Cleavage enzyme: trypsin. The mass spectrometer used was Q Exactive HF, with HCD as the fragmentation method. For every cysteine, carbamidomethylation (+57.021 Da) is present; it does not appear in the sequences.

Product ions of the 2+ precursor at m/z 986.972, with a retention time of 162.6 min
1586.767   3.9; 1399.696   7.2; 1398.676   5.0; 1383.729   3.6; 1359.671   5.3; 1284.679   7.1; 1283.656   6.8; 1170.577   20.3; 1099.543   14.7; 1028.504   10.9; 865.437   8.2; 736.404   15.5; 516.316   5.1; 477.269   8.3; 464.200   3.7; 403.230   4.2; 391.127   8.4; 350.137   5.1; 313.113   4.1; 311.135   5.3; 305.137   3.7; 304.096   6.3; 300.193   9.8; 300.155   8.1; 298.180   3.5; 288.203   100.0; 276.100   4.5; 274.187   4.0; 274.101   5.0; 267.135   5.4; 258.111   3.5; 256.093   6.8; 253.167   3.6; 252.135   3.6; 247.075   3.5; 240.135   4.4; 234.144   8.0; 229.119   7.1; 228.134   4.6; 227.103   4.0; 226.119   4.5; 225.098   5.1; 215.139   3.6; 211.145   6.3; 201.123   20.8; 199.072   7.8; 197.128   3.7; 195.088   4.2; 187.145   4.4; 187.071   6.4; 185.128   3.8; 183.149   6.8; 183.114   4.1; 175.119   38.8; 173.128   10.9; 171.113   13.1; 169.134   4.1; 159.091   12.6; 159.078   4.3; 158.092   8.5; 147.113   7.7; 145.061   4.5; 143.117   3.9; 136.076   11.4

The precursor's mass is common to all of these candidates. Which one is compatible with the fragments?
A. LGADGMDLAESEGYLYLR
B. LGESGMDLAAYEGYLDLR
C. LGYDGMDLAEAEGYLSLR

B.

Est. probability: 99%
Peak labels: imm(Y) at 136.076, a(2) at 143.117, int. SG at 145.061, y(1)-NH3 at 158.092, int. GE-CO at 159.078, b(2) at 171.113, y(1) at 175.119, int. LA at 185.128, int. GE at 187.071, int. DL-CO at 201.123, int. DL at 229.119, int. MD at 247.075, int. GES-H2O at 256.093, int. GES at 274.101, int. SGM at 276.100, y(2) at 288.203, b(3) at 300.155, int. GMD at 304.096, int. YEG at 350.137, int. SGMD at 391.127, y(3) at 403.230, y(4) at 516.316, y(6) at 736.404, y(7) at 865.437, y(8) at 1028.504, y(9) at 1099.543, y(10) at 1170.577, y(11) at 1283.656, y(12) at 1398.676, y(14) at 1586.767